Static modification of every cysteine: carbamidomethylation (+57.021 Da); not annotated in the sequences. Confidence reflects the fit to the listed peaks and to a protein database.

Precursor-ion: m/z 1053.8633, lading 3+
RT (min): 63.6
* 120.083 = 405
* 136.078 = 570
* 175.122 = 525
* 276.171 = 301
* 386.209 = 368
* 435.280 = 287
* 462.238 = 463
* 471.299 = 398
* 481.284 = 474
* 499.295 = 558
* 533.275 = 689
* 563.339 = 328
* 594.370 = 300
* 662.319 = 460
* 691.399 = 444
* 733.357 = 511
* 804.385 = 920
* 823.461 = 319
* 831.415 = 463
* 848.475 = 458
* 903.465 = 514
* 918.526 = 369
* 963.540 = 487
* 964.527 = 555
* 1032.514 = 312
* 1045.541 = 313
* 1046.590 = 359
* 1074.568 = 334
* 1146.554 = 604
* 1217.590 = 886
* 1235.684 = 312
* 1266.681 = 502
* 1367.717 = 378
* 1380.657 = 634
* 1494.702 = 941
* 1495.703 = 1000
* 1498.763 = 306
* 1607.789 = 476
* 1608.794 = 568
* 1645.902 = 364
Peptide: HIGAIIENPEFYNYMTGYQNLQQFLR
Probability: 0.90
Monoisotopic mass: 3158.5284 Da | Precursor mass error: +12.6 ppm | Taxon: Brochothrix thermosphacta | Order not shown by the fragments: H1-N8, P9-E10, F11-Y14, G17-Y18, N20-L21, F24-L25
Matched peaks:
* 120.083 = 405 (immonium F)
* 136.078 = 570 (immonium Y)
* 175.122 = 525 (y1)
* 276.171 = 301 (?)
* 386.209 = 368 (?)
* 435.280 = 287 (y3)
* 462.238 = 463 (?)
* 471.299 = 398 (?)
* 481.284 = 474 (?)
* 499.295 = 558 (?)
* 533.275 = 689 (?)
* 563.339 = 328 (y4)
* 594.370 = 300 (?)
* 662.319 = 460 (?)
* 691.399 = 444 (y5)
* 733.357 = 511 (?)
* 804.385 = 920 (?)
* 823.461 = 319 (?)
* 831.415 = 463 (b14++)
* 848.475 = 458 (b8)
* 903.465 = 514 (?)
* 918.526 = 369 (y7)
* 963.540 = 487 (?)
* 964.527 = 555 (?)
* 1032.514 = 312 (?)
* 1045.541 = 313 (?)
* 1046.590 = 359 (y8)
* 1074.568 = 334 (b10)
* 1146.554 = 604 (?)
* 1217.590 = 886 (?)
* 1235.684 = 312 (?)
* 1266.681 = 502 (y10)
* 1367.717 = 378 (y11)
* 1380.657 = 634 (?)
* 1494.702 = 941 (?)
* 1495.703 = 1000 (?)
* 1498.763 = 306 (y12)
* 1607.789 = 476 (?)
* 1608.794 = 568 (?)
* 1645.902 = 364 (?)

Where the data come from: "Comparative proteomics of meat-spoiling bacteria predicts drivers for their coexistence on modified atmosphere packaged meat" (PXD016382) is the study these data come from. Conditions of this sample: material: bacterial cells; medium: meat simulation medium; time: exponential growth phase. The digesting enzyme was trypsin. Precursors were fragmented using HCD; instrument: Q Exactive HF-X.